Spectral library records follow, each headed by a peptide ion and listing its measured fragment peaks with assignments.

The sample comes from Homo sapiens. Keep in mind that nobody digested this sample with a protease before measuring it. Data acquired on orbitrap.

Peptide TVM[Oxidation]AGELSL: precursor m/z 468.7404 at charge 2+
70.066[10]
72.081[7] [imm V]
74.061[3] [a1]
84.036[1]
84.044[2] [imm E-H2O]
84.082[3]
86.097[100] [imm L/I]
101.072[2]
102.056[3] [imm E]
110.072[2]
120.048[3]
120.081[20]
129.102[4]
132.102[64] [y1]
155.118[2]
166.087[2]
173.129[36] [a2]
183.114[2] [b2-H2O]
191.086[3] [int(M[Oxidation]A-CO)]
201.124[18] [b2]
216.792[3]
219.081[14] [int(M[Oxidation]A)]
219.135[46] [y2]
229.155[2]
233.166[6]
244.203[2]
247.112[1] [int(VM[Oxidation])]
258.109[3] [int(AGE)]
275.109[2]
304.667[4]
330.149[2] [b3-H2O]
337.214[3]
341.147[2]
346.143[2]
348.160[11] [b3]
354.238[3]
377.152[3]
379.173[3]
401.188[2] [b4-H2O]
405.144[16] [int(M[Oxidation]AGE)]
412.222[3] [b5-CH4SO]
440.213[1]
452.315[3]
458.211[5] [b5-H2O]
476.220[3] [b5]
488.184[3]
504.212[1]
518.231[4]
523.258[2]
541.263[5] [b6-CH4SO]
551.198[5]
559.257[2]
577.272[2]
587.251[11] [b6-H2O]
601.267[2]
605.259[17] [b6]
607.322[1]
626.332[3]
636.340[2]
654.347[5] [b7-CH4SO]
675.373[2]
700.334[3] [b7-H2O]
718.345[2] [b7]
837.382[8]
Est. probability: 99%